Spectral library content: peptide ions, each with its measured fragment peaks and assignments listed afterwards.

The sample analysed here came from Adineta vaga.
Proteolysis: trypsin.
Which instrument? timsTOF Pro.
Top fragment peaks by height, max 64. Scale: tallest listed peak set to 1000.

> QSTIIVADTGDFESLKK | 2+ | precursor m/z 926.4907
	1850.884   1000
	1851.972   633 (prec)
	5000.000   410
	1833.953   275
	2778.961   229
	1210.596   143 (y(11))
	1309.664   116 (y(12))
	1622.772   79
	1422.749   75 (y(13))
	1139.559   71 (y(10))
	430.230   65 (b(4))
	543.314   62 (b(5))
	412.220   52 (b(4)-H2O)
	1024.531   48 (y(9))
	526.288   46 (b(5)-NH3)
	1832.873   46
	413.204   43 (b(4)-NH3)
	614.350   35
	751.436   32 (y(6))
	642.381   32 (b(6))
	1535.831   32 (y(14))
	923.484   32 (y(8))
	1636.881   32 (y(15))
	1815.946   31
	317.146   28 (b(3))
	625.355   27 (b(6)-NH3)
	525.305   27 (b(5)-H2O)
	514.320   27
	743.396   26
	624.373   24 (b(6)-H2O)
	501.267   24
	299.135   23 (b(3)-H2O)
	385.209   23
	563.319   23
	1237.534   22
	415.253   21 (int STII)
	713.418   21 (b(7))
	864.430   20
	244.167   19
	1350.624   19
	1478.721   18
	1723.914   18 (y(16))
	475.323   17 (y(4))
	1535.739   17
	810.436   17 (b(8)-H2O)
	1851.781   16
	1108.497   16
	366.189   16
	1288.564   16
	596.347   15
	402.235   15 (a(4))
	1751.816   15
	828.446   15 (b(8))
	1618.873   14 (y(15)-H2O)
	979.454   14
	987.466   14
	498.292   13
	1851.683   12
	606.356   12
	695.410   12 (b(7)-H2O)
	395.192   12
	315.203   12
	1621.843   11
	1517.679   11
ID confidence: 0.99

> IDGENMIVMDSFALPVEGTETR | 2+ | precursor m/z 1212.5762
	2424.141   1000 (prec)
	888.442   354 (y(8))
	5000.000   338
	773.349   90 (b(7))
	872.419   86 (b(8))
	660.267   84 (b(6))
	1001.528   83 (y(9))
	1072.563   77 (y(10))
	692.322   64 (y(6))
	2406.114   56
	563.280   50 (y(5))
	642.240   49
	2427.257   46
	759.333   39
	1423.623   35 (b(13))
	1118.489   33 (b(10))
	1003.461   31 (b(9))
	1536.708   30 (b(14))
	1552.729   30 (y(14))
	755.323   28
	547.178   24
	745.358   24 (a(7))
	1306.664   24 (y(12))
	855.397   22 (b(8)-NH3)
	1219.636   22 (y(11))
	1421.691   21 (y(13))
	2197.039   17
	584.267   16
	529.227   14 (b(5))
	890.379   12
	1651.799   12 (y(15))
	985.433   11
	1651.783   11
	1205.507   11
	514.244   10
ID confidence: 0.99

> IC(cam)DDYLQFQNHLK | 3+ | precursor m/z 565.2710
	786.423   1000 (y(6))
	391.094   724 (int C(cam)DD)
	667.238   535 (b(5))
	554.157   457 (int C(cam)DDY)
	914.486   422 (y(7))
	897.463   414 (y(7)-NH3)
	639.358   376 (y(5))
	639.244   370 (a(5))
	504.175   335 (b(4))
	526.161   328
	768.392   305
	511.299   302 (y(4))
	1580.716   265 (y(12))
	526.232   212
	641.251   193
	397.256   175 (y(3))
	394.126   171 (int DDY)
	916.491   167
	622.333   166 (y(5)-NH3)
	1027.571   149 (y(8))
	782.348   139 (y(12)-NH3++)
	556.155   127
	499.243   125
	880.434   119
	1279.635   114
	621.237   111
	380.170   111 (int QNH)
	276.066   107 (int C(cam)D)
	1010.545   101 (y(8)-NH3)
	612.323   101
	508.147   95
	493.255   94 (int QNHL)
	638.269   88
	3388.646   86
	796.409   82
	711.352   79 (y(11)++ M+1)
	621.214   77
	507.209   75 (int DDYL)
	1693.836   73
	621.347   71
	617.258   70
	373.083   70
	898.427   68
	476.227   64
	991.527   64
	649.227   63 (b(5)-H2O)
	735.332   63
	536.146   62
	655.300   60
	710.848   56 (y(11)++)
	896.472   56
	537.126   54
	622.287   53
	752.359   53
	274.122   53 (b(2))
	544.720   52
	1191.634   51
	1305.658   50 (y(10))
	703.349   50
	499.219   50
	751.383   49
	863.426   48
	734.317   47
	622.319   46
ID confidence: 0.99